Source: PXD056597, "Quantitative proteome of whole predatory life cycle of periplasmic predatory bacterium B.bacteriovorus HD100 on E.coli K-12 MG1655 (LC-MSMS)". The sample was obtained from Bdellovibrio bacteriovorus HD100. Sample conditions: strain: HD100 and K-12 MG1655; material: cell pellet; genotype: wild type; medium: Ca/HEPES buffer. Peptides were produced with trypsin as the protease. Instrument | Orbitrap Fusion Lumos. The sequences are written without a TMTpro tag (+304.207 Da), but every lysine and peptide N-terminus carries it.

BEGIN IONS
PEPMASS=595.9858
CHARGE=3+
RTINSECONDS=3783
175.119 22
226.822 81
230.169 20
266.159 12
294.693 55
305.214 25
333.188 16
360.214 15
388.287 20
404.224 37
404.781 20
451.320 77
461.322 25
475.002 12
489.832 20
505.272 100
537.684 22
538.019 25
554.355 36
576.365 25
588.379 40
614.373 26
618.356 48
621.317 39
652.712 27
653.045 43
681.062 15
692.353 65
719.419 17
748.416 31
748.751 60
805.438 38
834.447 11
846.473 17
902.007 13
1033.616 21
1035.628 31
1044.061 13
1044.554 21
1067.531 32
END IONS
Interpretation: NSDALFDMHK (99%)
Modifications: only the fixed ones
Theoretical neutral mass: 1784.9377 Da
Error: -1.2 ppm
Matched intensity: 33%
Bonds covered: 7 of 9
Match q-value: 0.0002
Neutral mass: 1784.936 Da
Peak labels: y1 451.320, y2 588.379, y2^2 294.693, y3 719.419, y3^2 360.214, y4 834.447, b3 621.317, b4 692.353, b5 805.438, b7 1067.531, cleaved tag 305.214